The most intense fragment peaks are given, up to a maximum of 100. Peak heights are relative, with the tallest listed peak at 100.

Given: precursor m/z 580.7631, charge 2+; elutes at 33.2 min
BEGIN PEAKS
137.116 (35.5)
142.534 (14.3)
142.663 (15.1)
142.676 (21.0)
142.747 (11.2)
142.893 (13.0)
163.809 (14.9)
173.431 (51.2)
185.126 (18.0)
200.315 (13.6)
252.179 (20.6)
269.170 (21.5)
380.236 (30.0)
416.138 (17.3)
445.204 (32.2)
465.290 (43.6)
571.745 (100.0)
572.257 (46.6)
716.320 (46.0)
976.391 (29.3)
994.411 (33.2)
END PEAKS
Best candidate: R[Label:13C(6)15N(4)]YDSNSGGER[Label:13C(6)15N(4)]
Estimated confidence: 0.60
Other candidates: none of these, 0.40
Identified fragments: 185.126 y1; 445.204 b3; 572.257 parent-NH3²⁺; 716.320 y7; 976.391 b9; 994.411 y9

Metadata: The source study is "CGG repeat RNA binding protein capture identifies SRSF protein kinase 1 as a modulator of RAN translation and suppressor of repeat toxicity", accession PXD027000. The sample was sourced from Homo sapiens. Sample details: strain: HEK293T; material: cells; extract: FLAG pull-down of PP7-tagged RNA. The proteins had been digested by trypsin. Instrument: Orbitrap Fusion (fragmentation by HCD).